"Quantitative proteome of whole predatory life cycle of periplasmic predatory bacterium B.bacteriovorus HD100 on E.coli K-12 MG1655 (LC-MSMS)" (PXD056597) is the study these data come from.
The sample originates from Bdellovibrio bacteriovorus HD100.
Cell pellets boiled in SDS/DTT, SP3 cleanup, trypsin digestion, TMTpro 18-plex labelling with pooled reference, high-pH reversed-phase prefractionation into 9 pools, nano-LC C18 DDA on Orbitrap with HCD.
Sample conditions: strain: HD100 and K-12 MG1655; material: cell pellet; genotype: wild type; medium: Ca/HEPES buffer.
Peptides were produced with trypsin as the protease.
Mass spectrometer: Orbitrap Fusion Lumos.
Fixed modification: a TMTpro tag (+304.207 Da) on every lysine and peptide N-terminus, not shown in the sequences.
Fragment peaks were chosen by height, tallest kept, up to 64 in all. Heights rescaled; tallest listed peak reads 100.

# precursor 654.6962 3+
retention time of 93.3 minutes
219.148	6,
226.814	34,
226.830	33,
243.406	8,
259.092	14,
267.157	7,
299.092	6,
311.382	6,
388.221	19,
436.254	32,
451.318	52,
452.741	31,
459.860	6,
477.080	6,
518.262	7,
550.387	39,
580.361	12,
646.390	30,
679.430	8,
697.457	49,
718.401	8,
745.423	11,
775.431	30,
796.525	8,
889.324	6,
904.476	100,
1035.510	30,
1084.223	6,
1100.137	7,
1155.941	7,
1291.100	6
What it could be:
1. MPLEEMMVFVK	confident
Chemical formula: C77[13C]14H150N14[15N]4O22S3 | Theoretical neutral mass: 1961.0685 Da | Precursor mass error: -0.9 ppm | Intensity explained: 62% | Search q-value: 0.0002 | Protein match: Acriflavin resistance protein (acrF, Q6MPG6) | Position in protein: 148-158 | Observed mass: 1961.067 Da | Stretches of unproven order: P2-L3
Interpreted peaks: 451.318 y1, 550.387 y2, 697.457 y3, 796.525 y4, 436.254 b1, 646.390 b3, 775.431 b4, 904.476 b5, 1035.510 b6, 259.092 int. EE